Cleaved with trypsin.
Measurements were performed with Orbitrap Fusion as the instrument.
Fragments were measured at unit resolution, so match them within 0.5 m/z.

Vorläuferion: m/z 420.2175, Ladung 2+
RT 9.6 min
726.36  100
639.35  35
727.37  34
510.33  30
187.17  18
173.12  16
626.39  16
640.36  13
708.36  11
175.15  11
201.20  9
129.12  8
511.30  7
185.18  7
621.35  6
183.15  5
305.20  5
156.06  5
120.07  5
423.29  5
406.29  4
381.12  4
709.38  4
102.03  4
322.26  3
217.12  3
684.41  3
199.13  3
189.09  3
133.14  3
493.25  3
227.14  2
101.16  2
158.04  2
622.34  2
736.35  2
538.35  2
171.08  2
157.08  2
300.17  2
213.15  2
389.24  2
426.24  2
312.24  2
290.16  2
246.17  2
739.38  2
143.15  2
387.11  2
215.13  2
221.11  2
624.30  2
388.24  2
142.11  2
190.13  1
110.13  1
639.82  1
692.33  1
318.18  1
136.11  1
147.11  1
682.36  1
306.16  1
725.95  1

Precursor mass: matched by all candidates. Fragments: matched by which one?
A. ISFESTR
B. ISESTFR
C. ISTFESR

B fits best.

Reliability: 99%
Peak labels:
- 120.07: F immonium
- 173.12: a2
- 175.15: y1
- 183.15: b2-H2O
- 201.20: b2
- 305.20: y2-NH3
- 322.26: y2
- 406.29: y3-NH3
- 423.29: y3
- 493.25: y4-NH3
- 510.33: y4
- 511.30: y4 M+1
- 621.35: y5-H2O
- 639.35: y5
- 708.36: y6-H2O
- 726.36: y6
- 727.37: y6 M+1